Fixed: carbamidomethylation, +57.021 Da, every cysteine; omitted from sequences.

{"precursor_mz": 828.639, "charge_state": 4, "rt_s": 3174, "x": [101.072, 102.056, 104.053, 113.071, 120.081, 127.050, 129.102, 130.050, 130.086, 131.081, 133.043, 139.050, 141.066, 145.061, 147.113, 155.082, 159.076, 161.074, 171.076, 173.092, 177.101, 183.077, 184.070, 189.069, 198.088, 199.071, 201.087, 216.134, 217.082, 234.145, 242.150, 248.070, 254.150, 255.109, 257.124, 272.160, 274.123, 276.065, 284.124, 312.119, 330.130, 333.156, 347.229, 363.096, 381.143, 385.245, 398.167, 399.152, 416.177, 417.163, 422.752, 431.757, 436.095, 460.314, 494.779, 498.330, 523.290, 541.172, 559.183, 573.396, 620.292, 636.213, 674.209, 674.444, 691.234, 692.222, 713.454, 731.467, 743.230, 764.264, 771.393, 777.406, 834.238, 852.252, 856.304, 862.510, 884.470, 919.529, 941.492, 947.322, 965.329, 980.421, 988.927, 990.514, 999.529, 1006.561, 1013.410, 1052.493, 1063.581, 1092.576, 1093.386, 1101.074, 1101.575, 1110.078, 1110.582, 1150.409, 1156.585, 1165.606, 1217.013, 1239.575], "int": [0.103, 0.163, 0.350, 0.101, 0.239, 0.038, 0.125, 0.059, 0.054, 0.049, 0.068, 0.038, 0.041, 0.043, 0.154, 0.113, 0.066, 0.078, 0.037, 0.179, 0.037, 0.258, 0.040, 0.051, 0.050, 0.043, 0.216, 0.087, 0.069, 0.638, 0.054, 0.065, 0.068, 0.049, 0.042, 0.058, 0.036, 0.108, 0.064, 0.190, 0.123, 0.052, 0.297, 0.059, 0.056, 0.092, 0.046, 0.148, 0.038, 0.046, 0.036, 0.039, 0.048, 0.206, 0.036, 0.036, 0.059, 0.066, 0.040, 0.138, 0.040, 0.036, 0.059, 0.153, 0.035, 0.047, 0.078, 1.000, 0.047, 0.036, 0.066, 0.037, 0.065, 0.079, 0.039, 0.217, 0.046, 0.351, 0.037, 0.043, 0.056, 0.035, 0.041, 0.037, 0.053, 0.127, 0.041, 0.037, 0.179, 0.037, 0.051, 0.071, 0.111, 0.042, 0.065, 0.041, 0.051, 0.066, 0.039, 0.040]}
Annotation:
* 147.113 = y1
* 234.145 = y2
* 347.229 = y3
* 460.314 = y4
* 573.396 = y5
* 674.444 = y6
* 731.467 = y7
* 862.510 = y8
* 431.757 = y8++
* 919.529 = y9
* 1006.561 = y10
* 1063.581 = y11
* 1110.078 = y23++
* 201.087 = b2
* 330.130 = b3
* 417.163 = b4
* 692.222 = b6
* 852.252 = b7
* 965.329 = b8
* 1093.386 = b9
* 1150.409 = b10
* 988.927 = b17++
* 129.102 = y1-H2O
* 130.086 = y1-NH3
* 216.134 = y2-H2O
* 713.454 = y7-H2O
* 422.752 = y8-H2O++
* 494.779 = y10-H2O++
* 523.290 = y11-H2O++
* 999.529 = y21-NH3++
* 1101.074 = y23-H2O++
* 1101.575 = y23-NH3++
* 183.077 = b2-H2O
* 312.119 = b3-H2O
* 399.152 = b4-H2O
* 559.183 = b5-H2O
* 674.209 = b6-H2O
* 834.238 = b7-H2O
* 947.322 = b8-H2O
* 980.421 = b17-NH3++
* 1217.013 = b24-NH3++
* 102.056 = a1
* 173.092 = a2
* 127.050 = internal GS-H2O
* 131.081 = internal GT-CO
* 141.066 = internal GT-H2O
* 145.061 = internal GS
* 159.076 = internal GT
* 161.074 = internal GM-CO
* 189.069 = internal GM
* 199.071 = internal ES-H2O
* 217.082 = internal ES
* 242.150 = internal LQ
* 248.070 = internal SC
* 254.150 = internal GTL-H2O
* 272.160 = internal GTL
* 274.123 = internal CL
* 276.065 = internal CD
* 333.156 = internal QGF
* 363.096 = internal SCD
* 385.245 = internal GTLL
* 436.095 = internal CDC
* 101.072 = Imm-Q
* 104.053 = Imm-M
* 120.081 = Imm-F
* 133.043 = Imm-C(cam)
* 1110.582 = y23++ isotope
Best candidate: EAESCDCLQGFQLTHSLGGGTGSGMGTLLLSK
Probability correct: 50%
Could also be: EAESCDCLQGFQLTHSLGGGTGSGMGTLLISK [50%]
Leucine and isoleucine cannot be told apart here.

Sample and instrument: This sample is of Homo sapiens origin. The proteins had been digested by trypsin. Fragmented by HCD.